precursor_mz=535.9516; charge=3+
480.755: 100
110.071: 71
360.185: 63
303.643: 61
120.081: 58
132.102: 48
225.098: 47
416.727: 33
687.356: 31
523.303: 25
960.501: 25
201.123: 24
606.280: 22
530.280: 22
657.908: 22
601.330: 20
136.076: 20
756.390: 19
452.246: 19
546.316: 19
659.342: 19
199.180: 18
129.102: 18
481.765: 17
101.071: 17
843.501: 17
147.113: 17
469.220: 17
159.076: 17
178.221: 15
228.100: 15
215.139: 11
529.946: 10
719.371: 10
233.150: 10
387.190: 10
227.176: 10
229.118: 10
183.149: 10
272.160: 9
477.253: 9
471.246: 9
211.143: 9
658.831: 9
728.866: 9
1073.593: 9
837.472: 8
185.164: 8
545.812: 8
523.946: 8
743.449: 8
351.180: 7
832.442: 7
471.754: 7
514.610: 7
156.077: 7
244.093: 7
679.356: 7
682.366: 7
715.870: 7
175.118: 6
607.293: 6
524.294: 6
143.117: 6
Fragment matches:
132.10 → y1
233.15 → y2
225.10 → b2
469.22 → b4
606.28 → b5
303.64 → b5²⁺
719.37 → b6
360.19 → b6²⁺
832.44 → b7
416.73 → b7²⁺
452.25 → b8²⁺
960.50 → b9
480.76 → b9²⁺
1073.59 → b10
601.33 → b11²⁺
658.83 → b12²⁺
687.36 → b13²⁺
215.14 → y2-H2O
272.16 → y3-H2O
387.19 → y4-H2O
756.39 → y8-H2O
682.37 → y13-H2O²⁺
351.18 → b6-H2O²⁺
471.75 → b9-H2O²⁺
728.87 → b14-H2O²⁺
529.95 → parent-H2O³⁺
530.28 → parent-NH3³⁺
159.08 → internal GT
199.18 → internal LL-CO
227.18 → internal LL
244.09 → internal QD
101.07 → imm. Q
110.07 → imm. H
120.08 → imm. F
607.29 → b5 isotope
Candidate: HSPFHLLAGLQDGTL
Certainty: very strong
Close rivals: none close
Elemental formula: C73H112N20O21
Explained intensity: 70%
Bond coverage: 12 of 14
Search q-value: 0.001
Neutral mass: 1604.833 Da
Termini: one end was not made by the enzyme
Residues the ladder does not order: H1-S2, P3-F4

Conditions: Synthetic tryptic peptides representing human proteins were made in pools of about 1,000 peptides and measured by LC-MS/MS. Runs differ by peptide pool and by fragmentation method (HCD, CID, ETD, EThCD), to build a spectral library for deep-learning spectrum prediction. Sample conditions: run type: standard; material: synthetic tryptic peptide pool. Spectra were recorded on Orbitrap Fusion ETD using HCD fragmentation. No biological sample was used; the peptides were synthesised.